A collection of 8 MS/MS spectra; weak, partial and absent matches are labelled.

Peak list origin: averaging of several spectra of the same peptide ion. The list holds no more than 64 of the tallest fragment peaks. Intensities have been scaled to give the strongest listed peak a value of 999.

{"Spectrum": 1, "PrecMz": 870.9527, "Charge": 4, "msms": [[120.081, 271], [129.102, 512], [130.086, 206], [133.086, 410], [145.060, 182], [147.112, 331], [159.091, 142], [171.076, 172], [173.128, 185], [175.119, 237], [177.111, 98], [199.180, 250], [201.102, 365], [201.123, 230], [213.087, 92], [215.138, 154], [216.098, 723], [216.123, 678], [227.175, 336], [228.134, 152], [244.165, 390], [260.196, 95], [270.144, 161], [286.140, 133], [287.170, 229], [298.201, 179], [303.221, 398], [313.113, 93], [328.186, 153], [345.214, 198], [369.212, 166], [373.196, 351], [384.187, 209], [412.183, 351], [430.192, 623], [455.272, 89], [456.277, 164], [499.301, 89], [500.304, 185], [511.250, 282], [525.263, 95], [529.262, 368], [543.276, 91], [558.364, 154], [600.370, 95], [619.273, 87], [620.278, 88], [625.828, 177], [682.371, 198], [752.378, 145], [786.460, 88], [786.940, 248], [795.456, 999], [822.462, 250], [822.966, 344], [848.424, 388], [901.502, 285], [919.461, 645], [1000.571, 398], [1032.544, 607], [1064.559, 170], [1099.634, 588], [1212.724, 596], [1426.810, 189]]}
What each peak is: y1 +K (147.112) | y2 +P (244.165) | y3 +T (345.214) | y6 +AAL (600.370) | y9 +DSV (901.502) | y10 +V (1000.571) | y11 +V (1099.634) | y12 +I (1212.724) | y14 +DV (1426.810) | b2 +PD (213.087) | y1-H2O (129.102) | y1-NH3 (130.086) | y3-NH3 (328.186) | a3 (286.140) | internal SGA (216.098) | internal GAV (228.134)
Interpretation: PDTGEQALEIC(+57.02)DALARSGAVDVIVVDSVAALTPK, very likely, 90%
Modified residues: carbamidomethylation on C11
Theoretical neutral mass: 3479.7818 Da
Bonds covered: 10 of 33
Residues the ladder does not order: P1-D2, T3-V20, D21-V22, D26-V28, A29-L31

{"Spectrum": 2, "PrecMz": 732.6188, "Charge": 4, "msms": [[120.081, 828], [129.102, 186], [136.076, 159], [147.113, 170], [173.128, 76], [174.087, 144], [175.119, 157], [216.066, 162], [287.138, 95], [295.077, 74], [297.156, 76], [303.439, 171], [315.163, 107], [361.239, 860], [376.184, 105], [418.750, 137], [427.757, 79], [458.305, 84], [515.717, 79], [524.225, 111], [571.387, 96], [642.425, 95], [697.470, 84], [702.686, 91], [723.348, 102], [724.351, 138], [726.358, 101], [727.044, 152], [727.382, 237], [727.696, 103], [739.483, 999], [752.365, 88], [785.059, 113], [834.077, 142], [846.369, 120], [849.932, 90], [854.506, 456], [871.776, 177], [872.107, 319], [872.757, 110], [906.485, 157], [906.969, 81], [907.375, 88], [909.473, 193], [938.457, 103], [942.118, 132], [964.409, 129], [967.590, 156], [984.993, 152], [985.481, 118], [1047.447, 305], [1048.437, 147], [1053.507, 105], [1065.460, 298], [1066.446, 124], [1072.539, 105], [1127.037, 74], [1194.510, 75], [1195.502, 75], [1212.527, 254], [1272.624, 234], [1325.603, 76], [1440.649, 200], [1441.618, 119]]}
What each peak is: y1 +K (147.113) | y3^2+ +VV (173.128) | y20^2+ (984.993) | y21^2+ +H (1053.507) | y21^3+ (702.686) | y22^2+ +F (1127.037) | y25^3+ +NFV (871.776) | y26^3+ +L (909.473) | y27^3+ +S (938.457) | b3 +NSL (315.163) | b21^3+ (726.358) | y1-H2O (129.102) | b3-H2O (297.156) | a2 (174.087) | imm(F) (120.081) | imm(Y) (136.076) | y25^3+ 13C (872.107) | y20^2+ 13C (985.481)
Interpretation: NSLNFVFHGGSGSTAQEIKDSVSYGVVK, very likely, 90%
Modified residues: none
Theoretical neutral mass: 2926.4461 Da
Bonds covered: 9 of 27
Residues the ladder does not order: N4-V6, G9-S21, V22-G25

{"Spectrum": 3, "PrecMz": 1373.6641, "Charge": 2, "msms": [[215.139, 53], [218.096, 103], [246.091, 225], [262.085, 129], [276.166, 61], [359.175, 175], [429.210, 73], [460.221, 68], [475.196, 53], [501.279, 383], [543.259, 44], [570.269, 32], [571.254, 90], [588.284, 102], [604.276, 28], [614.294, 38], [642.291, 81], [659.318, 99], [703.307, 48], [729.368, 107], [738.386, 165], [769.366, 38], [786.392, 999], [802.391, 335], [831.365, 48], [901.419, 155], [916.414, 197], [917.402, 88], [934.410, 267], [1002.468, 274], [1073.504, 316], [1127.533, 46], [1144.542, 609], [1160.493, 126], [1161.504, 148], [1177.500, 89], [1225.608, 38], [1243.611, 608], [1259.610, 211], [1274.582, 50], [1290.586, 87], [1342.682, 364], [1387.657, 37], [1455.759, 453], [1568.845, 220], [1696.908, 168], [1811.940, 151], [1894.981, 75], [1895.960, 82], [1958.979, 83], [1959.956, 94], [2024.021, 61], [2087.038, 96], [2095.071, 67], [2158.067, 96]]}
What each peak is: y2 +TR (276.166) | y4 +PQ (501.279) | y6 +PM (729.368) | y7 +G (786.392) | y8 +D (901.419) | y9 +T (1002.468) | y10 +A (1073.504) | y11 +A (1144.542) | y12 +V (1243.611) | y13 +V (1342.682) | y14 +L (1455.759) | y15 +I (1568.845) | y17 +GA (1696.908) | y18 +D (1811.940) | y19 +M(+15.99) (1958.979) | b2 +NM (246.091) | b3 +I (359.175) | b4 +T (460.221) | b6 +GA (588.284) | b7 +A (659.318) | y7-NH3 (769.366) | y12-H2O (1225.608) | y19-CH4SO (1894.981) | y20-CH4SO (2024.021) | y21-CH4SO (2095.071) | b6-H2O (570.269) | b6-NH3 (571.254) | b7-NH3 (642.291) | a2 (218.096) | internal IT (215.139) | y19-CH4SO 13C (1895.960) | y19 13C (1959.956)
Interpretation: NMITGAAQ(+0.98)M(+15.99)DGAILVVAATDGPMPQTR, near certain, 99%
Modified residues: deamidation on Q8 and oxidation on M9
Theoretical neutral mass: 2745.3136 Da
Bonds covered: 20 of 26
Residues the ladder does not order: N1-M2, G5-A6, G11-A12, P22-M23, P24-Q25, T26-R27

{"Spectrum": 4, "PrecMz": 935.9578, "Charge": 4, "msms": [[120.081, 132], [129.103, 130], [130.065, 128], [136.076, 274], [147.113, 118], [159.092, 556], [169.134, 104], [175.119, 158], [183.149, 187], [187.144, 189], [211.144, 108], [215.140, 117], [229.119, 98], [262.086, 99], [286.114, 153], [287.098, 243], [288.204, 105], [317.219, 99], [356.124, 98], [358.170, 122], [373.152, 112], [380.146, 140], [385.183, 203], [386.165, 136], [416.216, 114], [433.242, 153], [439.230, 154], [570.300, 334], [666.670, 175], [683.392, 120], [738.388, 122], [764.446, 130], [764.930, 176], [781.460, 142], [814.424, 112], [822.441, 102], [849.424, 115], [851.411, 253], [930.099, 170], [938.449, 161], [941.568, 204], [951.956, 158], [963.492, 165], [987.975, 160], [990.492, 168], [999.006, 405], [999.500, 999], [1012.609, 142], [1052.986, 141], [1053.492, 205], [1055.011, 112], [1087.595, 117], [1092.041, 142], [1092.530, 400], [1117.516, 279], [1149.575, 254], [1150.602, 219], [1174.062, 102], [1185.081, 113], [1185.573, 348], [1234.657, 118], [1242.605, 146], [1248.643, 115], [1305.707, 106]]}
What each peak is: y1 +K (147.113) | y4 +QGT (433.242) | y5 +H (570.300) | y6 +I (683.392) | y9 +YQL (1087.595) | y10 +F (1234.657) | y11 +A (1305.707) | y14^2+ +GQH (814.424) | y18^2+ (999.500) | y18^3+ (666.670) | y20^2+ +GE (1092.530) | y21^2+ +W (1185.573) | b3 +NGN (286.114) | b4 +V (385.183) | y1-H2O (129.103) | y4-NH3 (416.216) | y18-H2O^2+ (990.492) | y19-H2O^2+ (1055.011) | internal PI-CO (183.149) | internal PI (211.144) | internal WGE (373.152) | imm(F) (120.081) | imm(Y) (136.076) | imm(W) (159.092)
Interpretation: NGNVVDYQTGPIIWGEPGTN(+0.98)GQHAFYQLIHQGTK, toss-up, 55%; alternatively N(+0.98)GNVVDYQTGPIIWGEPGTNGQHAFYQLIHQGTK, long shot, 30%; alternatively NGN(+0.98)VVDYQTGPIIWGEPGTNGQHAFYQLIHQGTK, long shot, 5%
Too few site-determining ions to place the modification firmly.

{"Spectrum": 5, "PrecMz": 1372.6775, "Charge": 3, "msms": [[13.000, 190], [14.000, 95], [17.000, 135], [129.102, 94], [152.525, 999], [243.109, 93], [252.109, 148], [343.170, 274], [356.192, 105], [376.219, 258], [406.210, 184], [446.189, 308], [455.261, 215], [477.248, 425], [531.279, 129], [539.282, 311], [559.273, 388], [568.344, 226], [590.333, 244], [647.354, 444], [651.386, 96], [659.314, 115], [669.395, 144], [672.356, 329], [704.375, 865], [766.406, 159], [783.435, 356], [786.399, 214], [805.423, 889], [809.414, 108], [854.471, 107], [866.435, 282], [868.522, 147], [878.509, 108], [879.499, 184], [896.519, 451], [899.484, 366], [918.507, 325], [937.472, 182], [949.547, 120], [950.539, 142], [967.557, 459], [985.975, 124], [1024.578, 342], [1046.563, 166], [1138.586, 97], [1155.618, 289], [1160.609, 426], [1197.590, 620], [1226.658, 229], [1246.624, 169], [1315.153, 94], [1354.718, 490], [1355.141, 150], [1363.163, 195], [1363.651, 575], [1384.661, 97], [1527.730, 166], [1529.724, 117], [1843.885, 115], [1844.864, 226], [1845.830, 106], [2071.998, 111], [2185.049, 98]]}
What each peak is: y4 (376.219) | y5 +Y (539.282) | y8 +GNV (809.414) | y9 +G (866.435) | y10 +A (937.472) | y12 +PY (1197.590) | y15 +GSW (1527.730) | y19 (1843.885) | y21 +N(+0.98)I (2071.998) | y22 +I (2185.049) | y25^2+ +GHI (1246.624) | y26^2+ +H (1315.153) | y1-H2O (129.102) | y27-H2O^2+ (1363.163) | y27-NH3^2+ (1363.651) | internal NHGH (446.189) | y19 13C (1844.864)
Interpretation: M(+15.99)TRAVLPGM(+15.99)VERNHGHIIN(+0.98)IGSTAGSWPYAGGNVYGATK, likely, 70%; alternatively M(+15.99)TRAVLPGM(+15.99)VERN(+0.98)HGHIINIGSTAGSWPYAGGNVYGATK, long shot, 20%
Too few site-determining ions to place the modification firmly.

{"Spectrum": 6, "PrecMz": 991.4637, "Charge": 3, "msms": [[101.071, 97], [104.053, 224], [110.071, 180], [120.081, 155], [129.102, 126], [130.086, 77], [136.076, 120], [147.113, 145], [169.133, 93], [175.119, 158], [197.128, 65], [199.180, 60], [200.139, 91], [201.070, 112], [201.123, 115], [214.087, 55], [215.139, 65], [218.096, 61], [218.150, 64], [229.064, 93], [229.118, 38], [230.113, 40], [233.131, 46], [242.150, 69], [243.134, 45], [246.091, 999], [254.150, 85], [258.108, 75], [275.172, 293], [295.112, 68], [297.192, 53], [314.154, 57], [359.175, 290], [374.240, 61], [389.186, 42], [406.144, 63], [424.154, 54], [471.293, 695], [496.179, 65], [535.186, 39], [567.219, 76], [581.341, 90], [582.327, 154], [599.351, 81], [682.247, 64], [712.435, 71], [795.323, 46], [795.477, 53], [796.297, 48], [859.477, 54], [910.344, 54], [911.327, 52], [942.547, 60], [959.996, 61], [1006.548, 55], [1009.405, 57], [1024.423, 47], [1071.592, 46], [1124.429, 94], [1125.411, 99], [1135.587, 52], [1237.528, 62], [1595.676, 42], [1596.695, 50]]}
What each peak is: y1 +K (147.113) | y2 +A (218.150) | y3 +G (275.172) | y4 +V (374.240) | y5 +P (471.293) | y6 +Q (599.351) | y7 +I (712.435) | y8 +M(+15.99) (859.477) | y9 +F (1006.548) | y10 +E (1135.587) | b2 +MN (246.091) | b3 +I (359.175) | y1-H2O (129.102) | y1-NH3 (130.086) | y2-H2O (200.139) | y2-NH3 (201.123) | y6-NH3 (582.327) | y8-CH4SO (795.477) | y9-CH4SO (942.547) | y10-CH4SO (1071.592) | b2-NH3 (229.064) | a2 (218.096) | internal PV-CO (169.133) | internal PV (197.128) | internal IN(+0.98) (229.118) | internal QE-CO (230.113) | internal IQ (242.150) | internal PVG (254.150) | internal QE (258.108) | internal FM(+15.99) (295.112) | internal M(+15.99)IQ (389.186) | internal EFM(+15.99)-H2O (406.144) | internal EFM(+15.99) (424.154) | imm(Q) (101.071) | imm(M) (104.053) | imm(H) (110.071) | imm(F) (120.081)
Interpretation: MNIIN(+0.98)GGEHADNN(+0.98)VDIQEFM(+15.99)IQPVGAK, toss-up, 50%; alternatively MNIIN(+0.98)GGEHADN(+0.98)NVDIQEFM(+15.99)IQPVGAK, toss-up, 40%; alternatively MNIINGGEHADN(+0.98)N(+0.98)VDIQEFM(+15.99)IQPVGAK, long shot, 10%
Too few site-determining ions to place the modification firmly.

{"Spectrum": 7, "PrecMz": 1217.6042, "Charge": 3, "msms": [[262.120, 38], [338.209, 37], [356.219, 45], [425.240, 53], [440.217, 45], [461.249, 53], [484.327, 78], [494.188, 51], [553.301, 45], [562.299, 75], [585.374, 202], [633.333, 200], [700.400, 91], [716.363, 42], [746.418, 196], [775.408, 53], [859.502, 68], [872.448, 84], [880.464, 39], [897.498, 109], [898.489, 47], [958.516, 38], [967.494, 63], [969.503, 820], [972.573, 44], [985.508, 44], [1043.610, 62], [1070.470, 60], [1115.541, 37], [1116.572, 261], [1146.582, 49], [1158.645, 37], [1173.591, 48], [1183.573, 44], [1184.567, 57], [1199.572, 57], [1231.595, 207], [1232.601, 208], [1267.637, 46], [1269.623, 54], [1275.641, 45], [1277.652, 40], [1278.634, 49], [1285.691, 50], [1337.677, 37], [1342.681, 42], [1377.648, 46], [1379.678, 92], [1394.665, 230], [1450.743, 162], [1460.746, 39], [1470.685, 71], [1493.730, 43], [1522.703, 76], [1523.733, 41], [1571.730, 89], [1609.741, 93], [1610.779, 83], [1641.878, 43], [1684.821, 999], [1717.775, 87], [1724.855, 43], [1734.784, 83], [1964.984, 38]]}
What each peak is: y5 (461.249) | y6 +T (562.299) | y7 +A (633.333) | y8 +I (746.418) | y9 +I (859.502) | y10 +L (972.573) | y11 +A (1043.610) | y12 +D (1158.645) | b19^2+ (1116.572) | b4-NH3 (440.217) | b5-NH3 (553.301)
Interpretation: NKVDLQNRPFRLNGDN(+0.98)GEYTC(+57.02)DALIIATGASAR, long shot, 30%; alternatively NKVDLQNRPFRLN(+0.98)GDNGEYTC(+57.02)DALIIATGASAR, long shot, 25%; alternatively N(+0.98)KVDLQNRPFRLNGDNGEYTC(+57.02)DALIIATGASAR, long shot, 20%; alternatively NKVDLQN(+0.98)RPFRLNGDNGEYTC(+57.02)DALIIATGASAR, long shot, 15%
Too few site-determining ions to place the modification firmly.

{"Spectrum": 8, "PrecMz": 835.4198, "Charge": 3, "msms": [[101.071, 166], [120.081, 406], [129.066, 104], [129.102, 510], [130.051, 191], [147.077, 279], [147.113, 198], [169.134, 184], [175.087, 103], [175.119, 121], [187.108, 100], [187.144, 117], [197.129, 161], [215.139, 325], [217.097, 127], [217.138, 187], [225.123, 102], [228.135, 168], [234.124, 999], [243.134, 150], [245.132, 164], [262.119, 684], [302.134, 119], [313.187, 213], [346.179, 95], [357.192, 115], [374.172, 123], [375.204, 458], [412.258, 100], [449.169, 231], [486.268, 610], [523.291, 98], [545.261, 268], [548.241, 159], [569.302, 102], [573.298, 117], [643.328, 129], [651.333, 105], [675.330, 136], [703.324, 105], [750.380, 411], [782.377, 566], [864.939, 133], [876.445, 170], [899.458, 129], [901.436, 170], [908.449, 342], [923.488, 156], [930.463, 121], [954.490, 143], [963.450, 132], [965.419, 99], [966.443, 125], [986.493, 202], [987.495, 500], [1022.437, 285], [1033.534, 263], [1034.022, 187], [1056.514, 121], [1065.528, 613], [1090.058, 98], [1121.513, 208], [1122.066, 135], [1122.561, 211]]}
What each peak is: y1 +K (147.113) | y5 (486.268) | y9 (930.463) | y10 +G (987.495) | y18^2+ (864.939) | y19^2+ +S (908.449) | y21^2+ +GV (986.493) | y23^2+ +GT (1065.528) | y24^2+ +I (1122.066) | b2 +NF (262.119) | b3 +I (375.204) | y1-H2O (129.102) | y6-CH4SO (569.302) | y10-CH4SO (923.488) | y19-CH4SO^2+ (876.445) | y21-CH4SO^2+ (954.490) | y23-CH4SO^2+ (1033.534) | y23-H2O^2+ (1056.514) | y24-CH4SO^2+ (1090.058) | b3-H2O (357.192) | b16-H2O^2+ (750.380) | a2 (234.124) | internal GA (129.066) | internal VS (187.108) | imm(Q) (101.071) | imm(F) (120.081) | y23-CH4SO^2+ 13C (1034.022) | y24^2+ 13C (1122.561)
Interpretation: NFIGTGVSGGEEGALKGPSIM(+15.99)PGGQK, very likely, 90%
Modified residues: oxidation on M21
Theoretical neutral mass: 2503.2377 Da
Bonds covered: 9 of 25
Residues the ladder does not order: N1-F2, G4-T5, G6-V7, G9-K16, P18-M21, P22-Q25

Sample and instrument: Taxonomy: Escherichia coli. Fragmentation was carried out by HCD.